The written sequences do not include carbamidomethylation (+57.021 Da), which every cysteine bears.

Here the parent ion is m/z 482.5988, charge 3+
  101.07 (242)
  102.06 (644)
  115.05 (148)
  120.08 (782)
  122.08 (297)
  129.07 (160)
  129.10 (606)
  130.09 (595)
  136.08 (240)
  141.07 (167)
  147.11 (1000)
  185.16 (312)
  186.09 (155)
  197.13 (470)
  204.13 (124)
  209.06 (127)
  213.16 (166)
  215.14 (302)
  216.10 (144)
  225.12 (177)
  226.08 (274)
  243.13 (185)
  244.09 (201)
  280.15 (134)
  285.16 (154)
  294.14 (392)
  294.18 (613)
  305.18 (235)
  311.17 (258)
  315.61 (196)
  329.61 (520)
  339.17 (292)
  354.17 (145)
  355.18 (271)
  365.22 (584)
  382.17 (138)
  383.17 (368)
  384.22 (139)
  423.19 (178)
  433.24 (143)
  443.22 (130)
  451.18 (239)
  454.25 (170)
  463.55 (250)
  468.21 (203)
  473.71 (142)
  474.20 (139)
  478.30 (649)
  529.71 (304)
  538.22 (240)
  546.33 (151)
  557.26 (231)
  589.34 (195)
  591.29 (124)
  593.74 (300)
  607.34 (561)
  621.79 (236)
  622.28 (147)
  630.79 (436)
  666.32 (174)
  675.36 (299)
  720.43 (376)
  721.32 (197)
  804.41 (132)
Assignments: immonium Q (101.07), immonium E (102.06), y1-H2O (129.10), y1-NH3 (130.09), y1 (147.11), a2 (185.16), y2 (204.13), b2 (213.16), y3 (305.18), y4 (433.24), y5 (546.33), y6 (675.36), y7 (804.41)
Best hit: LVNTLTEEIQTGK, almost certain
PTMs: none | Elemental formula: C62H108N16O23 | Theoretical neutral mass: 1444.7773 Da | Error: -1.9 ppm | Explained intensity: 25% | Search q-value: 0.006 | Source protein: GrpE protein homolog (AXG93_2772s1130, A0A176WGI7) | Organism: Marchantia polymorpha | Precursor neutral mass: 1444.775 Da | Order not fixed by the main ion series: L1-V2, N3-T6
Probably co-isolated: ENLELAFK (2+), giving b2 (244.09), y2 (294.18), y3 (365.22), y4 (478.30), y5 (607.34), y6 (720.43)

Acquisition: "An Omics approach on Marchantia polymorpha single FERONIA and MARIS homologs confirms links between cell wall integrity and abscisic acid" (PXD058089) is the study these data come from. Origin (species): Marchantia polymorpha. Digestion enzyme: trypsin. Instrument: Q Exactive Plus; fragmentation: HCD.